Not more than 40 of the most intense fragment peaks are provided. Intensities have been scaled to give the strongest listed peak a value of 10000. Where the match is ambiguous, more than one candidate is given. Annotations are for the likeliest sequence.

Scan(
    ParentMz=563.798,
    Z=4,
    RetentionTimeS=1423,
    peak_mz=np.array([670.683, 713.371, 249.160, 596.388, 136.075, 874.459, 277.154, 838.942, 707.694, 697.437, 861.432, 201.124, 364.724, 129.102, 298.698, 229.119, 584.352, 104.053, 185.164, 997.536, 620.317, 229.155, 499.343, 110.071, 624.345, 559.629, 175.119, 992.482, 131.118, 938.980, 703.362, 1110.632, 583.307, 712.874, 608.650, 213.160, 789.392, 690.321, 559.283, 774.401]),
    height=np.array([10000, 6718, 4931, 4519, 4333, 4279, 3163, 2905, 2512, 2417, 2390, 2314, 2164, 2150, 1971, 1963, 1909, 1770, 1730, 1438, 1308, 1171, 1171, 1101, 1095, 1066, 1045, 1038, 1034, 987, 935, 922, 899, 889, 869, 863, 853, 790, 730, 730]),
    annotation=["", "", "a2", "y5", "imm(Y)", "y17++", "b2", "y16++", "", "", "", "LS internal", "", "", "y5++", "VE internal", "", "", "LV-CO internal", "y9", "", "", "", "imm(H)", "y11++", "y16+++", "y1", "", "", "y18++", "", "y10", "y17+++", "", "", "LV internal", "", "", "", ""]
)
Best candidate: YLVEAGGSDLHLSEGQPPKVR [0.99]
Theoretical neutral mass: 2251.1597 Da
Explained intensity: 49%
Backbone bonds with an ion: 9 of 20
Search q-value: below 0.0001
Source protein: Twitching motility protein (Amuc_0166, B2ULW6)
Protein positions: 10-30
Species: Akkermansia muciniphila
Neutral mass: 2251.163 Da
Order taken from the database: Y1-L2, G6-L10, S13-Q16, P17-V20

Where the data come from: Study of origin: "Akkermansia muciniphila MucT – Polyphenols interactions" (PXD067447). The sample was taken from Akkermansia muciniphila ATCC BAA-835. Conditions of this sample: strain: MucT (ATCC BAA-835); material: cells; medium: basal medium; treatment: vehicle control; time: 21 h. Proteins were proteolysed with trypsin. Instrument: Orbitrap Exploris 480 (fragmentation by HCD).